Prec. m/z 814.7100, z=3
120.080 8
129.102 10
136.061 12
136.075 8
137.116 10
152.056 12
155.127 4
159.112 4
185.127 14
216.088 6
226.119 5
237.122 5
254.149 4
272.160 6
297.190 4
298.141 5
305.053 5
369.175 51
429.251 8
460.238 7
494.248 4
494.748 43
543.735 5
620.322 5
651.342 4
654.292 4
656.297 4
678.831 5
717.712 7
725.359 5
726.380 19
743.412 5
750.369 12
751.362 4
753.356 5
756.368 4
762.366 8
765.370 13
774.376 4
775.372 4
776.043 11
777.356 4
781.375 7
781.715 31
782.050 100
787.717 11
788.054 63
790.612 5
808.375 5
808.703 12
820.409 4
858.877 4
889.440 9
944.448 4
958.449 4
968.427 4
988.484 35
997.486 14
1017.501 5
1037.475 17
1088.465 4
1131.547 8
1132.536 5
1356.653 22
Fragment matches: 185.127 = y1 +R(+10), 429.251 = y3 +LM, 726.380 = y6 +PAE, 889.440 = y7 +Y, 1017.501 = y8 +Q, 1131.547 = y9 +N, 1356.653 = y11 +PQ, 678.831 = y11++, 1037.475 = y17++, 254.149 = b2 +SR(+10), 369.175 = b3 +D, 654.292 = b6 +PGM, 753.356 = b7 +V, 460.238 = b8++ +R(+10), 543.735 = b9++ +S(ph), 656.297 = b11++ +PQ, 858.877 = b14++ +NQY, 237.122 = b2-NH3, 988.484 = b9-H3PO4, 494.748 = b9-H3PO4++, 958.449 = b17-H3PO4++, 725.359 = a7, 782.050 = prec-H3PO4+++, 808.703 = prec-H2O+++, 226.119 = int. PQ, 298.141 = int. PAE, 136.075 = immonium Y, 1132.536 = y9 M+1
Candidate: SR(+10)DPGMVR(+10)S(ph)PQNQYPAELMR(+10)
Estimated confidence: very high, 99%
Formula: C79[13C]18H159N20[15N]12O34PS2
Theoretical neutral mass: 2441.1124 Da
Intensity explained: 56%
Bonds covered: 12 of 19
From protein: DNA replication licensing factor MCM7 (MCM7, P33993)
Location: 113-132
Neutral mass: 2441.108 Da

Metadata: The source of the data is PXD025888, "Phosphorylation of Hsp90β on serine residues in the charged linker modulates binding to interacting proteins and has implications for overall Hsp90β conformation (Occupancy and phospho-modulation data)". This sample is of Homo sapiens origin. Spectra were acquired on Orbitrap Fusion.